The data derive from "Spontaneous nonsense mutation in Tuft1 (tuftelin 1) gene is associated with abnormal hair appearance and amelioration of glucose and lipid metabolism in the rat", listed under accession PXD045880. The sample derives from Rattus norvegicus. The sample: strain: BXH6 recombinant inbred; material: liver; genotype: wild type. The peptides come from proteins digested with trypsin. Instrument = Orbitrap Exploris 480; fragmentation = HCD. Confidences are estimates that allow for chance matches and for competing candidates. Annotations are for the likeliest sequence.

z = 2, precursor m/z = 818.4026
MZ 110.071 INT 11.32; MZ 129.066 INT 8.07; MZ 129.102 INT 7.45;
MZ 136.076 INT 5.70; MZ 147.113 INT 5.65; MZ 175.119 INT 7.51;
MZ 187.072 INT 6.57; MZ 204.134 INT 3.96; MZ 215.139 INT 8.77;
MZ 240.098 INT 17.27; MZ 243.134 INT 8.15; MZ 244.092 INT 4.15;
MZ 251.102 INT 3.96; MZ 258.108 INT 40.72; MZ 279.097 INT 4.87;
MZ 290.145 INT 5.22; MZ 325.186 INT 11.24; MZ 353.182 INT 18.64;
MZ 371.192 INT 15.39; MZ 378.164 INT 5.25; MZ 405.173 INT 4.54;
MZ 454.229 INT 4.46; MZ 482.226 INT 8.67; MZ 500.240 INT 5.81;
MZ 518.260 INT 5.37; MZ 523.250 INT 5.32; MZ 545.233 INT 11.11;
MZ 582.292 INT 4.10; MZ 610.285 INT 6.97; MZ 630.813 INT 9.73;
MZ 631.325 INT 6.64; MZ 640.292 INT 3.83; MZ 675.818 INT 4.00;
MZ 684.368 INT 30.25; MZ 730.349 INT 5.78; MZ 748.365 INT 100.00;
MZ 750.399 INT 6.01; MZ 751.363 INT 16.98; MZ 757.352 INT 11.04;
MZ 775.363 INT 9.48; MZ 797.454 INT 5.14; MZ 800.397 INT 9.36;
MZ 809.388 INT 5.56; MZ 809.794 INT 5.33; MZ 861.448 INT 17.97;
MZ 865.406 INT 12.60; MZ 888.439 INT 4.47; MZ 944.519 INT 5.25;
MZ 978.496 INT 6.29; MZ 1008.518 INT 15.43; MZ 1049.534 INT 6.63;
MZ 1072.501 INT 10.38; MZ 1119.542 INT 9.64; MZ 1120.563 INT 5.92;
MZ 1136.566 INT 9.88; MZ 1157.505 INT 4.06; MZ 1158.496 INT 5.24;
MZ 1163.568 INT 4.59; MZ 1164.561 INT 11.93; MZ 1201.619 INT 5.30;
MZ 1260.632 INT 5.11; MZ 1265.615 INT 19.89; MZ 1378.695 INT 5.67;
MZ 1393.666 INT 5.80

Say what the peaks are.
y(1) +K = 147.113, y(2) +G = 204.134, y(5) +M(ox)TA = 523.250, y(7) +PQ = 748.365, y(8) +I = 861.448, y(9) +F = 1008.518, y(10) +Q = 1136.566, y(11) +E = 1265.615, y(12) +I = 1378.695, b(2) +EQ = 258.108, b(3) +I = 371.192, b(4) +E = 500.240, b(6) +QF = 775.363, b(7) +I = 888.439, y(1)-H2O = 129.102, y(7)-CH4SO = 684.368, y(7)-H2O = 730.349, y(8)-CH4SO = 797.454, y(9)-CH4SO = 944.519, y(10)-NH3 = 1119.542, y(11)-CH4SO = 1201.619, b(2)-H2O = 240.098, b(3)-H2O = 353.182, b(4)-H2O = 482.226, b(5)-H2O = 610.285, b(6)-H2O = 757.352, int. AG = 129.066, int. IE-CO = 215.139, int. IE = 243.134, int. EQF = 405.173, int. IEQF = 518.260

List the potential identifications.
EQIEQFIPQM(ox)TAGK
Confidence in the match: 90%